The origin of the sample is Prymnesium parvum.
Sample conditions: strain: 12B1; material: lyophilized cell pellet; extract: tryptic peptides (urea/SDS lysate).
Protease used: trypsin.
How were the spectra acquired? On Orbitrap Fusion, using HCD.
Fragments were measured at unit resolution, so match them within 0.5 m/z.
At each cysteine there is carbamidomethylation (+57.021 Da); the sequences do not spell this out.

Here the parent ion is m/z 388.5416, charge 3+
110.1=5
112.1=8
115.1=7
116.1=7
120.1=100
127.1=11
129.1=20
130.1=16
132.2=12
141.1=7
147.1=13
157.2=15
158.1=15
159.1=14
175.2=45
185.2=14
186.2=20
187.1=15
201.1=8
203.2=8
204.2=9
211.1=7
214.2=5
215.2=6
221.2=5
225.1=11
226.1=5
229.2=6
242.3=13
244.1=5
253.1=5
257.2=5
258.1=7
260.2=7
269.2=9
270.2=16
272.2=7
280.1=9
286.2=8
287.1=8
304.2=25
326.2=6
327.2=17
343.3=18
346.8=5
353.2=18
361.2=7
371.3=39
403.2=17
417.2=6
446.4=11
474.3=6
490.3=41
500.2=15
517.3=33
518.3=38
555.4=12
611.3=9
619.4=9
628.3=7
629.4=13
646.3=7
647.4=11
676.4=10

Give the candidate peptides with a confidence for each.
RLTFENVER, near certain

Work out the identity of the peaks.
120.1 = Imm-F, 129.1 = a1, 157.2 = y1-H2O, 158.1 = y1-NH3, 175.2 = y1, 186.2 = b3 2+, 242.3 = a2, 270.2 = b2, 286.2 = y2-H2O, 304.2 = y2, 343.3 = a3, 353.2 = b3-H2O, 371.3 = b3, 403.2 = y3, 500.2 = y4-NH3 or b4-H2O, 517.3 = y4, 518.3 = b4, 628.3 = y5-H2O, 646.3 = y5, 647.4 = b5